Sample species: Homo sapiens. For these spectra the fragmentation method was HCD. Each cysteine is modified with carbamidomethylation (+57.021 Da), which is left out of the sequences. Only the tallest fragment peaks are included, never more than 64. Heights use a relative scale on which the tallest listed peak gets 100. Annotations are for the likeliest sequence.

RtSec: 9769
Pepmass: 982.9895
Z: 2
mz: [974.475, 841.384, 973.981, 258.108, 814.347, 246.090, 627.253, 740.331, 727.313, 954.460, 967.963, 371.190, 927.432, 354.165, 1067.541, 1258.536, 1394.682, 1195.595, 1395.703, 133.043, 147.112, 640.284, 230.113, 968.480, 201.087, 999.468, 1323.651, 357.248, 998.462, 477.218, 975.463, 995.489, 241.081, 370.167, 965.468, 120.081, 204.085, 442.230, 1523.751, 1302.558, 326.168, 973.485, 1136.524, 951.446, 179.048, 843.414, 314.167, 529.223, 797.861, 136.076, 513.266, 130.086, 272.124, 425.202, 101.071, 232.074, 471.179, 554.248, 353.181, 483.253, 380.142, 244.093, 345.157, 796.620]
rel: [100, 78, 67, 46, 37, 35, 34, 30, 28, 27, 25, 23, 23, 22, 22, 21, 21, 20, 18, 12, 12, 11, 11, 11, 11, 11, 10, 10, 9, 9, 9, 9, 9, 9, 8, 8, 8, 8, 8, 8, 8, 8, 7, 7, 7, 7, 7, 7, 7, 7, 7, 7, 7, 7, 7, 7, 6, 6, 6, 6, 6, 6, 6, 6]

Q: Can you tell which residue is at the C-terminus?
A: That is tyrosine (Y).

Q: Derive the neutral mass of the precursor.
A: Subtract 1.00728 from the m/z and multiply the result by 2: 1963.964 Da.

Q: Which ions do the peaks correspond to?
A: precursor-NH3++ at 974.48, y6 at 841.38, precursor-H2O++ at 973.98, b2 at 258.11, y4 at 627.25, y5 at 740.33, y7 at 954.46, b3 at 371.19, b3-NH3 at 354.17, y8 at 1067.54, y11 at 1394.68, y9 at 1195.60, imm(C(cam)) at 133.04, a2 at 230.11, int(AE) at 201.09, y10 at 1323.65, b2-NH3 at 241.08, b4 at 442.23, y12 at 1523.75, int(EIA) at 314.17, imm(Y) at 136.08, int(AEA) at 272.12, b4-NH3 at 425.20, a1 at 101.07, b5-NH3 at 554.25, b3-H2O at 353.18

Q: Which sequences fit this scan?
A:
#1 QEIAEAQQLITICREY - 99%

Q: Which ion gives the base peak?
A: The peak at m/z 974.475 is the ion precursor-NH3++, which here means the whole peptide after loss of ammonia.

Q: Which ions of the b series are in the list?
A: b2, b3 and b4.

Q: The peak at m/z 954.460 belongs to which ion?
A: Identity of m/z 954.460: y7 - the last 7 residues (ITICREY), charge 1+.